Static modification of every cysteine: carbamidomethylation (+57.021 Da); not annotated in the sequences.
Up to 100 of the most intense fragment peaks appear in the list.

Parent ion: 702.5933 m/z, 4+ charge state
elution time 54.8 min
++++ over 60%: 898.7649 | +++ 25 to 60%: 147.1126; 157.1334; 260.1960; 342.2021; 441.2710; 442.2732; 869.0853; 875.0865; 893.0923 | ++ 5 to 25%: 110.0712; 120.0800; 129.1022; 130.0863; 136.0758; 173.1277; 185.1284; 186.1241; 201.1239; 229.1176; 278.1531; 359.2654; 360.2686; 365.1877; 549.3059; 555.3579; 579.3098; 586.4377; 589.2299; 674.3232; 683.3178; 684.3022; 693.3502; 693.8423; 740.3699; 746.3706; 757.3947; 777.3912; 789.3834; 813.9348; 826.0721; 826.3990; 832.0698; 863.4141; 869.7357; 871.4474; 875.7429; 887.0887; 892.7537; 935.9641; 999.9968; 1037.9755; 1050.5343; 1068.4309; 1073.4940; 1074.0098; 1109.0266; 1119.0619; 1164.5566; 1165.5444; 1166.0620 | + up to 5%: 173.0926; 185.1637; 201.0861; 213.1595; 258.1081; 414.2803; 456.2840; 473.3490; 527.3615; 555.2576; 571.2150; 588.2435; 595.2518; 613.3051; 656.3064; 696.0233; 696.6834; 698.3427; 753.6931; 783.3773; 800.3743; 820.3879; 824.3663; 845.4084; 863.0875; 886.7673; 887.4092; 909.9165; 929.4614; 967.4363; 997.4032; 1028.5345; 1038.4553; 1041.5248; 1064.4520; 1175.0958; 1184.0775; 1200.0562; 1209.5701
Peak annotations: 147.1126 -> y1; 278.1531 -> y2; 365.1877 -> y3; 549.3059 -> y5; 757.3947 -> y13²⁺; 813.9348 -> y14²⁺; 871.4474 -> y15²⁺; 935.9641 -> y16²⁺; 999.9968 -> y17²⁺; 1119.0619 -> y19²⁺; 746.3706 -> y19³⁺; 789.3834 -> y20³⁺; 832.0698 -> y21³⁺; 875.0865 -> y22³⁺; 898.7649 -> y23³⁺; 674.3232 -> y23⁴⁺; 185.1284 -> b2; 753.6931 -> b19³⁺; 1165.5444 -> b20²⁺; 129.1022 -> y1-H2O; 130.0863 -> y1-NH3; 1041.5248 -> y18-H2O²⁺; 157.1334 -> a2; 698.3427 -> p-NH3⁴⁺; 110.0712 -> immonium H
Candidate: IAEQEHTQEDLQHLRSDLDAISMK
Est. probability: 0.99
Modified residues: none
Chemical formula: C117H191N35O43S
Calculated mass: 2806.3556 Da
Error: -4.1 ppm
Intensity explained: 37%
Backbone bonds with an ion: 15 of 23
Taxon: Mus musculus
Measured neutral mass: 2806.344 Da

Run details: Organisms in this study: Homo sapiens and Mus musculus. The sample: strain: C57BL/6; material: cerebellum; genotype: wild type; extract: whole tissue lysate (8 M urea); method: Orbitrap Exploris 480. The protease used was trypsin. Fragmentation by HCD.